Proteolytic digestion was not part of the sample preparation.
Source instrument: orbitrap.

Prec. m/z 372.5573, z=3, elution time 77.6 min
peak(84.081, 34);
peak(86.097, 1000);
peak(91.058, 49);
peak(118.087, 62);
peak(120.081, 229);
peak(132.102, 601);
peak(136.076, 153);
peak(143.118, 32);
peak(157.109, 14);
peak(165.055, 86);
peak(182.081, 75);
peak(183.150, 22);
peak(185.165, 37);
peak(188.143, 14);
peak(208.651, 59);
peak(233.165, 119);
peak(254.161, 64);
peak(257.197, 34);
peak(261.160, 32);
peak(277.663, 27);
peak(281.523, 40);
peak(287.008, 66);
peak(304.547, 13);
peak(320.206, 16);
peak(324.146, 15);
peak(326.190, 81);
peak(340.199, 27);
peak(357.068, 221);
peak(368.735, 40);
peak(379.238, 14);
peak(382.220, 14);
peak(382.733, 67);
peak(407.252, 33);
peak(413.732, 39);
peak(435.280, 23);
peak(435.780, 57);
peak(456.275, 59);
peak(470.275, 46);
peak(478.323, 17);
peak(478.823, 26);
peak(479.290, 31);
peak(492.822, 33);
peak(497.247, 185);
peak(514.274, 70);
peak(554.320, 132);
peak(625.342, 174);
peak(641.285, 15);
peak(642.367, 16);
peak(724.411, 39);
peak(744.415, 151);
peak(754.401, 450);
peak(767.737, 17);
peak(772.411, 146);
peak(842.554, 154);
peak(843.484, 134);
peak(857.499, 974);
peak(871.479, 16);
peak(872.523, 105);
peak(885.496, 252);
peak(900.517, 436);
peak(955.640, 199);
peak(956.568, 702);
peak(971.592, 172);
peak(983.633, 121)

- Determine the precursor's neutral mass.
  The neutral mass is 1114.650 Da, from (m/z − 1.00728) × 3.

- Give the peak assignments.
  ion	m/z
imm K-17	84.081
imm L/I	86.097
imm F	120.081
y1	132.102
b2	254.161
b3	382.220
b4	497.247
b5	625.342
a6	744.415
b6-18	754.401
b6	772.411
a7	857.499
b7	885.496

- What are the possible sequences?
  RPQDKFLVL [secure]

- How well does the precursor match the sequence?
  The expected m/z is 372.5572, making the error +0.2 ppm.

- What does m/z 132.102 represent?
  Ion y1 is the peak at m/z 132.102: the last residue (L), charge 1+.